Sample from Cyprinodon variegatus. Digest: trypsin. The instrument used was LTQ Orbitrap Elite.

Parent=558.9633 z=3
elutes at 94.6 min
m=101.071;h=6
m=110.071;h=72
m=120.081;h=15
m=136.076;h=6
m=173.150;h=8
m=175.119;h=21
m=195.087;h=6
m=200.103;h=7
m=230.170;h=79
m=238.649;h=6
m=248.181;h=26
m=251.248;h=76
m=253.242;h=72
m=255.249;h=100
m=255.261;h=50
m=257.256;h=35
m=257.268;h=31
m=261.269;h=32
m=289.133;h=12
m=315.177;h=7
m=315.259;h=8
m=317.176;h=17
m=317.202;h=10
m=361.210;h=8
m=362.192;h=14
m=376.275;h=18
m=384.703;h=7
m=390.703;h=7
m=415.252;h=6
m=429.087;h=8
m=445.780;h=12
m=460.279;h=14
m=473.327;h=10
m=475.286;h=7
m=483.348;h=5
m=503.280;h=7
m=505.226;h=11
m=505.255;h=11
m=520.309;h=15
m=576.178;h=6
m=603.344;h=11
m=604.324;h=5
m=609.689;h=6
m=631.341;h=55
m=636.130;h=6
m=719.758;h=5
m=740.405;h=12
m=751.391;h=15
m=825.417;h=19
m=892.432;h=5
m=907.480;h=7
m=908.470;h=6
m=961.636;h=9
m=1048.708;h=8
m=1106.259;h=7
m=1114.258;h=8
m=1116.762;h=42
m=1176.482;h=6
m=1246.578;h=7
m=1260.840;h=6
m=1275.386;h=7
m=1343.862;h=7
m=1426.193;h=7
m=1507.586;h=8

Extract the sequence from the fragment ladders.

A precursor at m/z 558.9633 with charge 3+ means a neutral mass of 1673.868 Da.

y ions: C-terminus first, starting mass water plus a proton (19.018):
y1 175.119: +156.101 = R
y? 505.255: +330.136 = an unresolved gap
y? 604.324: +99.069 = V
y? 751.391: +147.067 = F
y? 907.480: +156.089 = possibly R, or G + V
Interval from the last y ion to the full peptide (MH+): 767.40 = an unresolved gap

Stepping through the b ions from the N-terminus, beginning from a proton (1.007):
b1 317.202: +316.195 = S with the terminal +229.16
b2 503.280: +186.078 = W
b3 631.341: +128.061 = Q
b5 825.417: +194.076 = possibly G + H

The complement of y 907.480 lies 137.06 from b 631.341: H
The complement of y 907.480 lies 57.01 from b 825.417: G
The complement of y 751.391 lies 99.07 from b 825.417: V

Reading, N- to C-terminus: (tmt)-SWQHGVFV{330.136}R (unresolved stretches are given as masses).

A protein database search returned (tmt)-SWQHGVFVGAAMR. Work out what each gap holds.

330.136 Da is GAAM, whose residues add up to 330.136.
Its calculated mass is 1673.866 Da, and the precursor gives 1673.868.

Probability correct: 99%
Interpreted peaks: 230.170: intact tag, 110.071: imm. H, 631.341: b3, 175.119: y1, 825.417: b5, 751.391: y7, 120.081: imm. F, 289.133: y2-NH3, 505.255: y5, 603.344: a3, 317.202: b1, 503.280: b2, 475.286: a2, 907.480: y9, 200.103: internal GAA, 384.703: b4^2, 101.071: imm. Q, 604.324: y6